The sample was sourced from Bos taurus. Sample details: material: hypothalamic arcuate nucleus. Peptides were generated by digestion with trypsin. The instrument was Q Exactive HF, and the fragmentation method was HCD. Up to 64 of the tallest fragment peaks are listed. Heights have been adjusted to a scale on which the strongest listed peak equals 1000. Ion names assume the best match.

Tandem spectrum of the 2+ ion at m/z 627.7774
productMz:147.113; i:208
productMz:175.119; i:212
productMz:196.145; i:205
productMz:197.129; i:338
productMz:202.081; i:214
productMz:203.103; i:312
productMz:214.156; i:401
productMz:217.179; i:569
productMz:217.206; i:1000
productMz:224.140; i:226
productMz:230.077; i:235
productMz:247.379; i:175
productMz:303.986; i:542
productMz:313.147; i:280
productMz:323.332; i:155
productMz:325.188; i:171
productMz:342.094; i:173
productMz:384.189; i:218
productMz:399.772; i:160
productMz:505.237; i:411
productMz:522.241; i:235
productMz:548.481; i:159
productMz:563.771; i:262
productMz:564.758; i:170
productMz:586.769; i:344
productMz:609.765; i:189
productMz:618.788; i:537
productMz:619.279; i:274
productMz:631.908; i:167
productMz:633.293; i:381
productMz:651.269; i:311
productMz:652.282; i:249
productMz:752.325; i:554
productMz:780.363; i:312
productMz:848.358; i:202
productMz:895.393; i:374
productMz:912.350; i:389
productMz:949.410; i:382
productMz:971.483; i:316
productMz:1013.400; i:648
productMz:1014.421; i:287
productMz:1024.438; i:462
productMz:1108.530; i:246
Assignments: y1 +R 175.119, y4 +EM(ox)A 522.241, y5 +E 651.269, y6 +T 752.325, y7 +C(cam) 912.350, y8 +T 1013.400, y7-CH4SO 848.358, b2-H2O 224.140, b3-H2O 325.188, a2 214.156
Interpretation: QLTC(cam)TEEM(ox)AR
Certainty: firm
Chemical formula: C48H83N15O20S2 | Calculated monoisotopic mass: 1253.5380 Da | Explained intensity: 25% | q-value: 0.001 | Observed mass: 1253.540 Da
Likely also present: DNEDFQESNR (2+, m/z 627.25): b2 230.077, y4 505.237, y5 633.293, y6 780.363, y7 895.393, y8 1024.438